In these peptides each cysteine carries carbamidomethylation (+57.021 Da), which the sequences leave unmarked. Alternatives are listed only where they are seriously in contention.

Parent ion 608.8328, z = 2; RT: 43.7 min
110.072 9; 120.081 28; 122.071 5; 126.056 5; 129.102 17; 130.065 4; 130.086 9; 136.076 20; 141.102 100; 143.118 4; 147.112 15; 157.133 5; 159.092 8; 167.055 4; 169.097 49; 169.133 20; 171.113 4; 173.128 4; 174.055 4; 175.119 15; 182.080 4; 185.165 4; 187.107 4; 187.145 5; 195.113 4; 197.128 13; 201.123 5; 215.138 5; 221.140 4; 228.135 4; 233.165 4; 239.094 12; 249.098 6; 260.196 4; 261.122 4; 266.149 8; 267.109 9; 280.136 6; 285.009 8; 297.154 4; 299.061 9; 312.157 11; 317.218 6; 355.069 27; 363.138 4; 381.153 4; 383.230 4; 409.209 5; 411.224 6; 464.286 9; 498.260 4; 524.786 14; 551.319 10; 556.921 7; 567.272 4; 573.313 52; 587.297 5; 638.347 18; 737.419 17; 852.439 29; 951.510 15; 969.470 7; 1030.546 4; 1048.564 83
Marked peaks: 147.112: y1, 260.196: y2, 317.218: y3, 464.286: y4, 551.319: y5, 638.347: y6, 737.419: y7, 852.439: y8, 951.510: y9, 1048.564: y10, 524.786: y10 2+, 573.313: y11 2+, 169.097: b2, 266.149: b3, 129.102: y1-H2O, 130.086: y1-NH3, 1030.546: y10-H2O, 141.102: a2, 143.118: int GL-CO, 169.133: int PV-CO, 171.113: int GL, 187.107: int VS, 195.113: int PP, 197.128: int PV, 312.157: int PVD, 409.209: int PPVD, 411.224: int PVDV, 120.081: immonium F
Call: APPVDVSSFGLK, 99%
Share of listed intensity explained: 70%
Bond coverage: 11 of 11
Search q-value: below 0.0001
Residues whose order the peaks leave open: none

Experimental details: The protease used was trypsin. Which instrument and fragmentation? Q Exactive and HCD.